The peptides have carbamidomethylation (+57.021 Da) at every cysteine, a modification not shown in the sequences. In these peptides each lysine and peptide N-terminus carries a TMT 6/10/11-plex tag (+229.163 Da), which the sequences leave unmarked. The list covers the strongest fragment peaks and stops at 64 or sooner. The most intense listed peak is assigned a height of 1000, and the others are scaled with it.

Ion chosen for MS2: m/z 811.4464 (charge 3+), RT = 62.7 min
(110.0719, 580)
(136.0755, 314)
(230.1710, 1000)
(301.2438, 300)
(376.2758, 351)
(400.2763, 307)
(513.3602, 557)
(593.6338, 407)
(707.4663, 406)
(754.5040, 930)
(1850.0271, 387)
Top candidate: VALLQYGDENQHQLAFK
ID confidence: 0.90
PTMs: only the fixed ones
Chemical formula: C105[13C]8H176N26[15N]2O31
Calculated monoisotopic mass: 2431.3265 Da
Mass error: -3.8 ppm
Share of listed intensity explained: 86%
Backbone bonds with an ion: 5 of 16
Source protein: Collagen alpha-2(VI) chain (col6a2, A0A8M9PVL2)
Residues: 947-963
Explained peaks:
110.07	H immonium
136.08	Y immonium
230.17	whole tag
301.24	a1
376.28	y1
400.28	b2
513.36	b3
707.47	y4
754.50	b5

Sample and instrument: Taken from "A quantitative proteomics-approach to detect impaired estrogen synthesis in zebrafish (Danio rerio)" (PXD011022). The sample was sourced from Danio rerio. Experimental condition: material: testis; time: 21 days exposure. The protein sample was treated with trypsin for digestion. For these measurements the instrument was Q Exactive.